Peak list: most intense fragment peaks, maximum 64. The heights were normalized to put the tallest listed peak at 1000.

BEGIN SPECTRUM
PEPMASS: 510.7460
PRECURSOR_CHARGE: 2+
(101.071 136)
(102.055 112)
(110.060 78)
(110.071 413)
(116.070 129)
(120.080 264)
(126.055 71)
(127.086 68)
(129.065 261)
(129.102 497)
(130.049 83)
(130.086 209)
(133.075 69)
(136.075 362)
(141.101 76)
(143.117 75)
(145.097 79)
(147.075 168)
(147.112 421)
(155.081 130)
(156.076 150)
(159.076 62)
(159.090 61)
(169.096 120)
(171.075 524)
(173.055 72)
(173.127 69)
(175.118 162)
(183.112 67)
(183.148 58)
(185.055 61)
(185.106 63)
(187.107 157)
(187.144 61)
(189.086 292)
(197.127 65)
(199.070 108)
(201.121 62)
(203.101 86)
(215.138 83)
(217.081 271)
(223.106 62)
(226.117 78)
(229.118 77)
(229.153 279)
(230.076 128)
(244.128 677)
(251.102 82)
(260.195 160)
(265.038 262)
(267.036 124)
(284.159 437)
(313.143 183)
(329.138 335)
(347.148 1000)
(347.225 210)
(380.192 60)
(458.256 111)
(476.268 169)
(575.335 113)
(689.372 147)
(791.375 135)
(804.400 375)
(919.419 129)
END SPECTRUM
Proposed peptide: TDDNVESLK
How sure: 0.99
Modified residues: none
Elemental formula: C41H69N11O19
Calculated monoisotopic mass: 1019.4771 Da
Error: +0.3 ppm
Cleavages seen: 8 of 8
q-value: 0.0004
Protein: Uridylate kinase (URA6, A0AAV5QIC6)
Location: 231-239
Neutral mass: 1019.477 Da
Residues the ladder does not order: none
Annotation:
E immonium: 102.055
y1-H2O: 129.102
y1-NH3: 130.086
y1: 147.112
a2: 189.086
b2-H2O: 199.070
b2: 217.081
y2: 260.195
y3: 347.225
y4-H2O: 458.256
y4: 476.268
y5: 575.335
y6: 689.372
y7: 804.400
y8: 919.419

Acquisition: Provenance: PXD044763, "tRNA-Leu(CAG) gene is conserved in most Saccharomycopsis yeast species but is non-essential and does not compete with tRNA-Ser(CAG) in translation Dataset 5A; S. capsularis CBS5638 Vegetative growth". Sample species: Saccharomycopsis capsularis. Conditions of this sample: strain: CBS5638; material: cells; time: 3 days (vegetative growth); medium: YPD agar. Digestion enzyme: trypsin. For these measurements the instrument was Q Exactive. Processing: isotope clusters collapsed and converted to charge 1; other peaks left as measured.